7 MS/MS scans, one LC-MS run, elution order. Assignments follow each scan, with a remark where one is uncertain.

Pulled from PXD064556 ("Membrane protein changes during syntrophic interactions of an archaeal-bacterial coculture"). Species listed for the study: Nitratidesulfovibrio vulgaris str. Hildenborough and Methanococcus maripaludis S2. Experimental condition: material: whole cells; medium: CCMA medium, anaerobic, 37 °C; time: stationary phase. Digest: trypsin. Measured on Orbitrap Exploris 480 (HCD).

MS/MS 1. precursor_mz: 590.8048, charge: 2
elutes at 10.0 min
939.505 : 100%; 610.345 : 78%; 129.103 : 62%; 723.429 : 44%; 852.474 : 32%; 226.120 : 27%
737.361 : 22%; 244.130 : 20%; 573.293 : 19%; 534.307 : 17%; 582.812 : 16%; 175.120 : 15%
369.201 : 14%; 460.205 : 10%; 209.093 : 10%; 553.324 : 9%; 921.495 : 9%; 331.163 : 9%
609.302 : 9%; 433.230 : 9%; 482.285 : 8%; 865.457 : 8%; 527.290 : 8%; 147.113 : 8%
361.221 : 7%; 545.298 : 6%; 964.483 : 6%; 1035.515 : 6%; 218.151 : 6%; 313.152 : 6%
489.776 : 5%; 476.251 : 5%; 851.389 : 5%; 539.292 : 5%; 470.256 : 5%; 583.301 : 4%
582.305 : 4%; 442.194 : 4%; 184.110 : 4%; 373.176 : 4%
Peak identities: y1 at 175.120; y7 2+ at 433.230; y8 2+ at 489.776; y5 at 609.302; y6 at 737.361; y7 at 865.457
Peptide call: SDIKQEAAYR
Estimated probability: 0.90
PTMs: none; Precursor neutral mass: 1179.595 Da

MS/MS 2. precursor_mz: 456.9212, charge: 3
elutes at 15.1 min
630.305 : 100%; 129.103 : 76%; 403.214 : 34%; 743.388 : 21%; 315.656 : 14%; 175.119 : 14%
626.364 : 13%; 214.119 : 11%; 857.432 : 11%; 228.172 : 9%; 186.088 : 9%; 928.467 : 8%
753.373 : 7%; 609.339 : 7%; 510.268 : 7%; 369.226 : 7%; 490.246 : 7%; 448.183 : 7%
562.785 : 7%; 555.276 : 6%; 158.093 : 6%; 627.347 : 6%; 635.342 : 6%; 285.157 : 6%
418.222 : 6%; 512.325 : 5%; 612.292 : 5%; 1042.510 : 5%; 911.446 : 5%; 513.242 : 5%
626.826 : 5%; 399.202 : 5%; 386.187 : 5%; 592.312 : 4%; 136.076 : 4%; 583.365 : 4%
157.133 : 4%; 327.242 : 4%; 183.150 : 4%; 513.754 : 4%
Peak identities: y1-NH3 at 158.093; y1 at 175.119; NA internal at 186.088; VN internal at 214.119; b2 at 228.172; VNA internal at 285.157; y6 2+ at 315.656; b3 at 327.242; y3-NH3 at 386.187; VNAN internal at 399.202; y3 at 403.214; y4 at 490.246; b5 at 512.325; y10-NH3 2+ at 513.242; y5-H2O at 555.276; y11-NH3 2+ at 562.785; b6-NH3 at 609.339; y6-H2O at 612.292; b6 at 626.364; y12-NH3 2+ at 626.826; y6 at 630.305; y12 2+ at 635.342; y7 at 743.388; y8 at 857.432; y9-NH3 at 911.446; y9 at 928.467; y10 at 1042.510
Peptide call: VKVNANIGT[Dehydrated]SPMR
Estimated probability: 0.85
PTMs: dehydration on T9; Precursor neutral mass: 1367.742 Da

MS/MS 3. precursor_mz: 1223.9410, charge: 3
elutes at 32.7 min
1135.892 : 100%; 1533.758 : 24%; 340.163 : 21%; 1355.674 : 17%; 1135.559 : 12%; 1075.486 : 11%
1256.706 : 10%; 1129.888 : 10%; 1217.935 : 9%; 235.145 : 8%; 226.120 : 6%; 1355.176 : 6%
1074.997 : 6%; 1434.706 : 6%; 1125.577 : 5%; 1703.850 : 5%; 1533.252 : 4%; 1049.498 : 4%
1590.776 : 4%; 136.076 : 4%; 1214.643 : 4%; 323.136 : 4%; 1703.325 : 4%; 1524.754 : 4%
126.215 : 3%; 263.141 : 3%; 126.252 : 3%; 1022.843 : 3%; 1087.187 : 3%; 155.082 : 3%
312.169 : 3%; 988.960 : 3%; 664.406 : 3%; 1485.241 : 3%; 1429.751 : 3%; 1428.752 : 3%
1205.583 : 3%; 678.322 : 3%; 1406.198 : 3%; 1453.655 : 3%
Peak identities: imm. Y at 136.076; a2 at 235.145; b2 at 263.141; y5 at 664.406; y32 3+ at 1135.892; y11 at 1256.706; y24 2+ at 1355.176; y24 2+ iso1 at 1355.674; y13 at 1428.752; y13 iso1 at 1429.751; y28-NH3 2+ at 1524.754; y28 2+ at 1533.252; y28 2+ iso1 at 1533.758; y29 2+ at 1590.776; y32 2+ at 1703.325
Peptide call: YVPGAN[Deamidated]PTGTPTFDYTIRDGDGDPSSAHLYLQLK isolated at M+2
Estimated probability: 0.45
Next best: YVPGANPTGTPTFDYTIRDGDGDPSSAHLYLQLK isolated at M+3 [0.10]
Precursor neutral mass: 3668.801 Da (M+2 peak)

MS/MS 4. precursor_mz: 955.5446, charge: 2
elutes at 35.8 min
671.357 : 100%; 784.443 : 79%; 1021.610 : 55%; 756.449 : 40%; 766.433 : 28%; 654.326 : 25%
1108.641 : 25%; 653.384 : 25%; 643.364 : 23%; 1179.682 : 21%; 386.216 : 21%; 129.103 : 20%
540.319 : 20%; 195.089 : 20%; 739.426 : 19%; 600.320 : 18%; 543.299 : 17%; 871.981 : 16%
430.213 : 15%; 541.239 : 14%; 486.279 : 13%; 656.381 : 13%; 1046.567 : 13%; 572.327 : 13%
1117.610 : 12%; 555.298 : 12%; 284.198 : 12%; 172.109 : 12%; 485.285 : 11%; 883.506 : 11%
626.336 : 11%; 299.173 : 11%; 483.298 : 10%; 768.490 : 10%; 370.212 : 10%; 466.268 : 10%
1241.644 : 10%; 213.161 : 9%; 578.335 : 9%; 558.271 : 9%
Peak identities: y9 at 1021.610; y10 at 1108.641; y11 at 1179.682
Peptide call: LESISSLASPPPTLEVIR isolated at M+1
Estimated probability: 0.60
Precursor neutral mass: 1909.075 Da (M+1 peak)

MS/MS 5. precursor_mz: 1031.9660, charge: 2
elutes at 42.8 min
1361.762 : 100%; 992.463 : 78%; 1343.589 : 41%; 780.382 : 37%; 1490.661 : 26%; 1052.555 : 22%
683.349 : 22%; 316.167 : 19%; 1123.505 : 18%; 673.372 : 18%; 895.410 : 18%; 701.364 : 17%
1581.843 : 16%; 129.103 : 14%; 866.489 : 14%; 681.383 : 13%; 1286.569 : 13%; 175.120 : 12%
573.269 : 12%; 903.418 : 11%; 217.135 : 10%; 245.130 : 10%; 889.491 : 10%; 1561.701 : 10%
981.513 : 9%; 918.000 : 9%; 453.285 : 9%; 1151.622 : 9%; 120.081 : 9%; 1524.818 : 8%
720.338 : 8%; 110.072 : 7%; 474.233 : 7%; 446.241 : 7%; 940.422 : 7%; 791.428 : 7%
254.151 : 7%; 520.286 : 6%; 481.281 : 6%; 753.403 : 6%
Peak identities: imm. F at 120.081; y1 at 175.120; PF-CO internal at 217.135; PF internal at 245.130; PFA internal at 316.167; b6 at 573.269; b7 at 720.338; y7 at 780.382; y8 at 895.410; y16 2+ at 903.418; b9 at 940.422; y9 at 992.463; y10 at 1123.505; y11 at 1286.569; y12 at 1343.589; y13 at 1490.661; y14 at 1561.701
Peptide call: AGEPFAFGYMPN[Deamidated]GGYAWAR
Estimated probability: 0.99
PTMs: deamidation on N12; Precursor neutral mass: 2061.917 Da

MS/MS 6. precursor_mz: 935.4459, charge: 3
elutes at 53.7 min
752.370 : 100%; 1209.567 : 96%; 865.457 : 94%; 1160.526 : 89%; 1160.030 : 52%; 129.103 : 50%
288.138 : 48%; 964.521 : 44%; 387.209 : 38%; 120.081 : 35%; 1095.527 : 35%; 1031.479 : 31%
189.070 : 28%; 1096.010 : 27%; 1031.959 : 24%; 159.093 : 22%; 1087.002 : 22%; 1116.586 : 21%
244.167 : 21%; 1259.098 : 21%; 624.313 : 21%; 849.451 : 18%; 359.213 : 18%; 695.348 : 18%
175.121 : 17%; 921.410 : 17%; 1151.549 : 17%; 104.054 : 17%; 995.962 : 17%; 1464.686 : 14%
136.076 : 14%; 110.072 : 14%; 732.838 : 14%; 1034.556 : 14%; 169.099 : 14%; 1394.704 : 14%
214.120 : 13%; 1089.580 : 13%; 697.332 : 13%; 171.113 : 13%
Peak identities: imm. M at 104.054; imm. Y at 136.076; LG internal at 171.113; y1 at 175.121; b2 at 189.070; b3 at 288.138; a4 at 359.213; b4 at 387.209; y6 at 624.313; y7 at 695.348; y14-H2O 2+ at 697.332; y8 at 752.370; y9 at 865.457; y10 at 964.521; y19 2+ at 995.962; y20 2+ at 1031.479; y21-NH3 2+ at 1087.002; y21 2+ at 1095.527; y22 2+ at 1160.030; y22 2+ iso1 at 1160.526; y23 2+ at 1209.567; y24 2+ at 1259.098; b14 at 1464.686
Peptide call: MGVVVEQAEDEIAAMNMVLGASYAGAR, carrying a sodium ion in place of a proton (+21.982 Da) at an undetermined site
Estimated probability: 0.90
Precursor neutral mass: 2803.316 Da

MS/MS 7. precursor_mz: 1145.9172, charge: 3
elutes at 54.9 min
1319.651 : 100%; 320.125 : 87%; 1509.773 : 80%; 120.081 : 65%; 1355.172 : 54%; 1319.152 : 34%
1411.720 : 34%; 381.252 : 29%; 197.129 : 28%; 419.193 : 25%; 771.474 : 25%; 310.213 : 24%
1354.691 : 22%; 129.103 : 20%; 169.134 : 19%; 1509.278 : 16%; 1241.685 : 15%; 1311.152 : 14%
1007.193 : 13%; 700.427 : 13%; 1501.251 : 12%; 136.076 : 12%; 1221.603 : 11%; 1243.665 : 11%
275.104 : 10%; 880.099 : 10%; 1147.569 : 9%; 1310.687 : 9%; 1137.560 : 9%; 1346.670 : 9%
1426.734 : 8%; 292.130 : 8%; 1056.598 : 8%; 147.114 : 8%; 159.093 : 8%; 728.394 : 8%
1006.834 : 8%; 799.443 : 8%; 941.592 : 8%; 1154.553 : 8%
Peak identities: imm. F at 120.081; y1-H2O at 129.103; imm. Y at 136.076; y1 at 147.114; a3 at 292.130; PVI internal at 310.213; b3 at 320.125; PVIA internal at 381.252; b4 at 419.193; y8 at 700.427; b7 at 728.394; y9 at 771.474; b8 at 799.443; y11 at 941.592; y12 at 1056.598; y14 at 1241.685; y27 2+ at 1319.152; y27 2+ iso1 at 1319.651; y31 2+ at 1509.278
Peptide call: DGFVPVIAPVGVDDNGETYNINADAVAGAVAAALK and a sodium ion in place of a proton (+21.982 Da), position not fixed by the fragments
Estimated probability: 0.40
Precursor neutral mass: 3434.730 Da